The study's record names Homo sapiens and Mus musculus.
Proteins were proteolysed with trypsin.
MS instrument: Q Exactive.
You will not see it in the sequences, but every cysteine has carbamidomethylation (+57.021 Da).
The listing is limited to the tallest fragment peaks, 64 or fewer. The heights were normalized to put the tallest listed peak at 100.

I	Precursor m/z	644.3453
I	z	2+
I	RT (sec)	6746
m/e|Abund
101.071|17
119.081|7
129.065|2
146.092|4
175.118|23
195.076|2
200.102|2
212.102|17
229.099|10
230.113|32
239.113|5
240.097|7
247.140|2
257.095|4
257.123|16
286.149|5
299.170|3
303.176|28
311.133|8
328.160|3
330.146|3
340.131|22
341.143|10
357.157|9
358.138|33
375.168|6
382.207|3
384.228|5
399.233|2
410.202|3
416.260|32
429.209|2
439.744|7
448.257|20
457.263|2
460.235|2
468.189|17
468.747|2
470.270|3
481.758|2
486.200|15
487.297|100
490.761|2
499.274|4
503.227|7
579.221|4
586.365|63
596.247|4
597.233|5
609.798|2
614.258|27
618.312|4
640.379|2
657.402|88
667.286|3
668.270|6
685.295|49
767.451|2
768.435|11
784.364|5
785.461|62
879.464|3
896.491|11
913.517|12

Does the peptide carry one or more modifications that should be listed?
No reportable modification.

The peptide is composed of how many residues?
11 residues long.

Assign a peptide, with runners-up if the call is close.
CLTQQAVALQR
How sure: 99%
Other candidates: -

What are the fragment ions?
487.30: y4
657.40: y6
586.37: y5
785.46: y7
685.30: b6-NH3
230.11: internal TQ
416.26: y3
303.18: y2
614.26: b5-NH3
175.12: y1
212.10: internal TQ-H2O
101.07: immonium Q
257.12: internal QQ
486.20: b4-NH3
913.52: y8
896.49: y8-NH3
768.44: y7-NH3
357.16: b3-H2O
503.23: b4
375.17: b3
784.36: b7-NH3
286.15: y2-NH3
499.27: y9-NH3²⁺
470.27: y4-NH3
299.17: internal QAV
328.16: internal QQA
429.21: internal TQQA
457.26: y8²⁺
399.23: y3-NH3
200.10: internal QA
640.38: y6-NH3

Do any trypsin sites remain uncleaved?
None were missed.

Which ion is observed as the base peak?
Identity of m/z 487.297: y4 - the last 4 residues (ALQR), charge 1+.